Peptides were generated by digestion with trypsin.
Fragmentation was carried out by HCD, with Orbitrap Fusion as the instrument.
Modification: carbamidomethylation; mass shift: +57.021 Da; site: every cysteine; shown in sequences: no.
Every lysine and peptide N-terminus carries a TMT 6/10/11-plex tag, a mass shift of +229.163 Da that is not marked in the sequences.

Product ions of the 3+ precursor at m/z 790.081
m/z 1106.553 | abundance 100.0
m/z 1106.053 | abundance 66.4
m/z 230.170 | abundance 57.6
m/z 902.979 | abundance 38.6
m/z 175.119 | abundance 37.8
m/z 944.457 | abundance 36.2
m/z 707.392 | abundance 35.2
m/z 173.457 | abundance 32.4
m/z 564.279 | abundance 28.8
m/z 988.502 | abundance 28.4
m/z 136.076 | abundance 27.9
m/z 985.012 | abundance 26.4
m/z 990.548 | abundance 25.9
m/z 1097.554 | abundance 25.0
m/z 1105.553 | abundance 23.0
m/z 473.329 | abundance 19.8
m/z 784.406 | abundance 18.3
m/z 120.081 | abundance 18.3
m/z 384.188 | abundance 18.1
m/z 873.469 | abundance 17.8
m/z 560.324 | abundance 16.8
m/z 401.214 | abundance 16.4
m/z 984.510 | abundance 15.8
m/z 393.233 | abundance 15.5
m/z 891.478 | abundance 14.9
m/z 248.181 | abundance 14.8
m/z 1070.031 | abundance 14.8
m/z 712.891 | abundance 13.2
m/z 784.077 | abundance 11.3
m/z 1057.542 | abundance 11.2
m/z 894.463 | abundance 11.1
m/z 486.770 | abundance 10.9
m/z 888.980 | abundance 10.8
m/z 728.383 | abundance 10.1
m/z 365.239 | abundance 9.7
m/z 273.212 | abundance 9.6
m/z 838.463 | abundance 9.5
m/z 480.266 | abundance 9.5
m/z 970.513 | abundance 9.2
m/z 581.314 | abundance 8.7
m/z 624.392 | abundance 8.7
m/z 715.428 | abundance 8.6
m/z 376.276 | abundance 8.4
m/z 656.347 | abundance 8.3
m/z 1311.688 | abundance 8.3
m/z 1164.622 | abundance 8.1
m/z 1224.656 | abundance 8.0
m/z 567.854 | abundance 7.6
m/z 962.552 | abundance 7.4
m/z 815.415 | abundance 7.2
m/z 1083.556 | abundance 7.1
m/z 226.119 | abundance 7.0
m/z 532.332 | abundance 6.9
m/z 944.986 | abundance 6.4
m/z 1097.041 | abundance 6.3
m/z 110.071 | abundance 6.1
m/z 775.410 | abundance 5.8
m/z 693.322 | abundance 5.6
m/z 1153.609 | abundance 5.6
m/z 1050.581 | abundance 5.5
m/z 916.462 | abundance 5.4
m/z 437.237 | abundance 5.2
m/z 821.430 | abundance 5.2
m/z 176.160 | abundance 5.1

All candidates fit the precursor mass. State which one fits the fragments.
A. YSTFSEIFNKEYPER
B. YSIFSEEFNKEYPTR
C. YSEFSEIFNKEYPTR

Option: A; peptide: YSTFSEIFNKEYPER. Count the b and y ions that match: 23 for A, 6 for B and 6 for C.

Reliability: high, 99%
Assigned peaks: 230.170 cleaved tag, 902.979 b11++, 175.119 y1, 944.457 b6, 564.279 y4, 988.502 y14++, 136.076 imm. Y, 985.012 b12++ isotope, 1097.554 b14++, 784.406 p-NH3+++, 120.081 imm. F, 384.188 y3-NH3, 401.214 y3, 984.510 b12++, 393.233 b1, 712.891 y9++, 784.077 p-H2O+++, 1057.542 b7, 894.463 y12++, 728.383 b4, 365.239 a1, 838.463 b10++, 480.266 b2, 581.314 b3, 656.347 y8++, 1311.688 y8, 1164.622 y7, 815.415 b5, 944.986 y13++, 693.322 y5, 1050.581 y6, 916.462 a6